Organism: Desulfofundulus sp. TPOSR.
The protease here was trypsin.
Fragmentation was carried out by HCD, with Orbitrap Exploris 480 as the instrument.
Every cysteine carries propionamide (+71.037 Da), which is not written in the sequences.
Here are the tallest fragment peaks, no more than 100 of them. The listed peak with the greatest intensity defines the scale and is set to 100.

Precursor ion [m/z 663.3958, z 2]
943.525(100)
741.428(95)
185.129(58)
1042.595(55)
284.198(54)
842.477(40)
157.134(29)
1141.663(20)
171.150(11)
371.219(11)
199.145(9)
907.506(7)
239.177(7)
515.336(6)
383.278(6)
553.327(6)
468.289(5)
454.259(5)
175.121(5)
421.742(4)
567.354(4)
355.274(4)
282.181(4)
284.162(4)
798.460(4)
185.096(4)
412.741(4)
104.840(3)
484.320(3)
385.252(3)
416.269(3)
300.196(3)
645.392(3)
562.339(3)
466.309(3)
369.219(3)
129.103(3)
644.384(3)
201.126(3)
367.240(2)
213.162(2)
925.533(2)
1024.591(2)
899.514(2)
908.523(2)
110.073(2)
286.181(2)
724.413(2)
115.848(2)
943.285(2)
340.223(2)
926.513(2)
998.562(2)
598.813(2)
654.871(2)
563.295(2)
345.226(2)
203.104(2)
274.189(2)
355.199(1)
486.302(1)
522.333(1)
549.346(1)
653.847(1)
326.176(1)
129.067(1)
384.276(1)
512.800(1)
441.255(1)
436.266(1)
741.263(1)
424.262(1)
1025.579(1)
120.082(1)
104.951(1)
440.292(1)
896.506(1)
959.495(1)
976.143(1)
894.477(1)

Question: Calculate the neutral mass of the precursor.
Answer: 1324.777 Da. Working: subtract the proton mass 1.00728 from the m/z, then multiply by 2.

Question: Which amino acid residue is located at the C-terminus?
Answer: R, arginine.

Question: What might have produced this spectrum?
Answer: AIVVTTPEVAAVR
Est. probability: 99%
Alternative assignments: nothing close

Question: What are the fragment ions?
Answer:
157.13	a2
171.15	int. VV-28
175.12	y1
185.13	b2
199.15	int. VV
201.13	int. VT
203.10	int. TT
213.16	int. IV
274.19	y2
282.18	int. VVT-18
284.20	b3
300.20	int. VVT
326.18	int. PEV
345.23	y3
371.22	y7(2+)
412.74	y8-18(2+)
421.74	y8(2+)
466.31	b5-18
484.32	b5
512.80	y10-18(2+)
515.34	y5
567.35	b6-18
741.43	y7
842.48	y8
943.53	y9
1024.59	y10-18
1042.60	y10
1141.66	y11